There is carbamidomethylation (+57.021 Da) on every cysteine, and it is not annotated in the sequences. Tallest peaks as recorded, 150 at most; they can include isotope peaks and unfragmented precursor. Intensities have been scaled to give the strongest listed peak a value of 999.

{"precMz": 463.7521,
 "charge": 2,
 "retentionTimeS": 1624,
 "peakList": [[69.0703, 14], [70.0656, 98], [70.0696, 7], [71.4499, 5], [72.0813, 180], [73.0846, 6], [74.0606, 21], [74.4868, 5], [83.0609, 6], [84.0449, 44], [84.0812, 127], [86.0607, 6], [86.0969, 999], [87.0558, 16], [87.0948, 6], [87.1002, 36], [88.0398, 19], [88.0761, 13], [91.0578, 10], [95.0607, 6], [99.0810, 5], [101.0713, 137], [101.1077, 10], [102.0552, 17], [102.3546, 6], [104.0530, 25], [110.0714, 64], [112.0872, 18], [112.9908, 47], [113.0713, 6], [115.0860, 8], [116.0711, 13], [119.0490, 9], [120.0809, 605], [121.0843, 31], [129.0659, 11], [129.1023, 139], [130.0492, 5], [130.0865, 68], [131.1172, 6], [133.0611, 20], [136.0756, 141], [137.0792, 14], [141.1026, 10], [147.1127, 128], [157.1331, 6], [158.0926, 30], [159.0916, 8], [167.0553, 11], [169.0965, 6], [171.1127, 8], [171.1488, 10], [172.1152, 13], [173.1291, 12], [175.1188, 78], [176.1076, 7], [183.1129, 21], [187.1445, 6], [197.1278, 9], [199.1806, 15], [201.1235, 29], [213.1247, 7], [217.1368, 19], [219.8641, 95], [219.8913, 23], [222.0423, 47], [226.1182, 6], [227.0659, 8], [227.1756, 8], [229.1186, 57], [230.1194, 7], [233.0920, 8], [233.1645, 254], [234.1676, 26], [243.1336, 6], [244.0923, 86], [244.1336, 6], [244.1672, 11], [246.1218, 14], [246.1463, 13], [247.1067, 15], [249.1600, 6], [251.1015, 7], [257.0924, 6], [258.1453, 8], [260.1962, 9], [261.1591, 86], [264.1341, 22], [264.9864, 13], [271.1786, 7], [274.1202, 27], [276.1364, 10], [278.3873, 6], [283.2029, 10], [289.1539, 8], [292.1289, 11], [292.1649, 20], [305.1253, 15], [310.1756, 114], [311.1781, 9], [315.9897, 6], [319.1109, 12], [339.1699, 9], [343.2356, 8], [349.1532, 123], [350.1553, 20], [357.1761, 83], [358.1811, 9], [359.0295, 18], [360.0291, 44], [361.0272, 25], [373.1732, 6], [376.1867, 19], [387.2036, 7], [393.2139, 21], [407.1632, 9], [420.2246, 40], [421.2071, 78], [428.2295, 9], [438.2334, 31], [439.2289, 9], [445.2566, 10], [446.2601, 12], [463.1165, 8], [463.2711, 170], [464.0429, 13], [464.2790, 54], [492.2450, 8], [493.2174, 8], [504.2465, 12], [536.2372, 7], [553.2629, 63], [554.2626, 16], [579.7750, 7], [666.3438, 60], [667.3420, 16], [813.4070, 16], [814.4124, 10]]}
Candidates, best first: {"LFLDQYK": 0.99}
Calculated monoisotopic mass: 925.4909 Da | Mass error: -1.4 ppm | Intensity explained: 65% | Cleavages seen: 6 of 6 | Protein's organism: Plasmodium falciparum | Neutral mass: 925.490 Da | Residues whose order the peaks leave open: none
Peak labels:
- immonium Q-NH3, 84.0449
- immonium K-NH3, 84.0812
- immonium L/I, 86.0969
- immonium L/I M+1, 87.1002
- immonium D, 88.0398
- immonium Q, 101.0713
- immonium K, 101.1077
- immonium F, 120.0809
- immonium F M+1, 121.0843
- y1-H2O+, 129.1023
- y1-NH3+, 130.0865
- immonium Y, 136.0756
- immonium Y M+1, 137.0792
- y1+, 147.1127
- int LD-CO, 201.1235
- int LD, 229.1186
- int LD M+1, 230.1194
- a2+, 233.1645
- a2+ M+1, 234.1676
- int DQ, 244.0923
- b2+, 261.1591
- int QY-CO, 264.1341
- int QY, 292.1289
- y2-H2O+, 292.1649
- y2+, 310.1756
- y2+ M+1, 311.1781
- int LDQ, 357.1761
- int LDQ M+1, 358.1811
- int FLD, 376.1867
- y3-H2O+, 420.2246
- y3-NH3+, 421.2071
- y3+, 438.2334
- int FLDQ, 504.2465
- y4-NH3+, 536.2372
- y4+, 553.2629
- y4+ M+1, 554.2626
- y5+, 666.3438
- y5+ M+1, 667.3420
- y6+, 813.4070
- y6+ M+1, 814.4124

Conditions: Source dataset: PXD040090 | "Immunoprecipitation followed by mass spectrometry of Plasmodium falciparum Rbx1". Organism of origin: Plasmodium falciparum 3D7. Interaction partners of the Plasmodium falciparum RING-box protein Rbx1 were identified by Myc-Trap immunoprecipitation from parasites episomally expressing myc-tagged PfRbx1. Wild type D10 parasites processed the same way served as the control, with three experiments each. Sample details: genotype: episomal PfRbx1-myc expression; treatment: Myc-Trap immunoprecipitation; extract: anti-Myc immunoprecipitate eluate. Proteolysis: trypsin. Instrument: Q Exactive HF, HCD.